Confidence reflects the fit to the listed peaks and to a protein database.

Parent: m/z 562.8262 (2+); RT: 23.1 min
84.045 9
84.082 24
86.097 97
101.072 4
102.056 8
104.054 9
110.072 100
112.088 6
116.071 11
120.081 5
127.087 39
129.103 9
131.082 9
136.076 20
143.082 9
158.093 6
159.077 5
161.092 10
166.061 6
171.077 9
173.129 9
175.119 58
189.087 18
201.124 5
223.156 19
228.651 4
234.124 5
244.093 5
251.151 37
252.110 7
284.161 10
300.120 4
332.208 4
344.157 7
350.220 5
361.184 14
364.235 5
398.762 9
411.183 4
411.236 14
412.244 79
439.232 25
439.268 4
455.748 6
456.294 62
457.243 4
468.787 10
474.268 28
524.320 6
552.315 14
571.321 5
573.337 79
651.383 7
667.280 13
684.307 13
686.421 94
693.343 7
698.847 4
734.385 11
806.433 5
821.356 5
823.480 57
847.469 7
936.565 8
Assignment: STIHLVIGER 99%
Theoretical neutral mass: 1123.6350 Da | Explained intensity: 71% | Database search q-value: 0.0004 | Species: Candidatus Nitrospira | Neutral mass: 1123.638 Da | Residues whose order the peaks leave open: S1-T2, G8-E9
What each peak is: 110.072 H immonium, 86.097 L/I immonium, 686.421 y6, 412.244 y7 2+, 573.337 y5, 175.119 y1, 823.480 y7, 251.151 internal-IH, 474.268 y4, 439.232 b4, 223.156 internal-IH-CO, 189.087 b2, 361.184 y3, 411.236 a4, 552.315 b5, 284.161 b3-H2O, 468.787 y8 2+, 161.092 a2, 84.045 E-H2O immonium, 171.077 b2-H2O, 102.056 E immonium, 936.565 y8, 344.157 y3-NH3, 651.383 b6, 158.093 y1-NH3, 112.088 R-NH3 immonium, 524.320 a5, 364.235 internal-IHL, 350.220 internal-HLV, 457.243 y4-NH3

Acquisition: Species of origin: Candidatus Nitrospira inopinata. Digested with trypsin. Mass spectrometer: Q Exactive HF. Fragmentation method: HCD.